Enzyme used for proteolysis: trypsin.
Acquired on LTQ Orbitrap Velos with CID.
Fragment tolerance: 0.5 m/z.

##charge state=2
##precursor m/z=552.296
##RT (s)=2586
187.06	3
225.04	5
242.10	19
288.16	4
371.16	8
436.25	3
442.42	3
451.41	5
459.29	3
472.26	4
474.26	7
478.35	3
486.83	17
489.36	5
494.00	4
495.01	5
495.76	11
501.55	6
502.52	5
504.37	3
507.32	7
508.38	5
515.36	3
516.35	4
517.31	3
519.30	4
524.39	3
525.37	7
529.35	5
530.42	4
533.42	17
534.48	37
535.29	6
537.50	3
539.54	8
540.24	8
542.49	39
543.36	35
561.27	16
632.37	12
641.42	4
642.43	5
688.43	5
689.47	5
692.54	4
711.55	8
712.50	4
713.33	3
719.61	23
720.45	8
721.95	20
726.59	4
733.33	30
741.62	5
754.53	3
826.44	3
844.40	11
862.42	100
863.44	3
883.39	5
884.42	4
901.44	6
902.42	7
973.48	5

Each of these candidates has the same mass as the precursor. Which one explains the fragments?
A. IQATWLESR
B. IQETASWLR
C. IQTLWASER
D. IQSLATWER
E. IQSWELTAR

The answer is IQETASWLR, option B. Per candidate, the matched b and y ions number 5 for A, 11 for B, 5 for C, 4 for D and 4 for E.

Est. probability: 0.99
Annotated peaks: 288.16: y2 | 474.26: y3 | 561.27: y4 | 632.37: y5 | 733.33: y6 | 862.42: y7 | 495.76: y8²⁺ | 242.10: b2 | 371.16: b3 | 472.26: b4 | 844.40: y7-H2O | 973.48: y8-NH3 | 486.83: y8-H2O²⁺ | 225.04: b2-NH3 | 901.44: a8 | 863.44: y7 M+1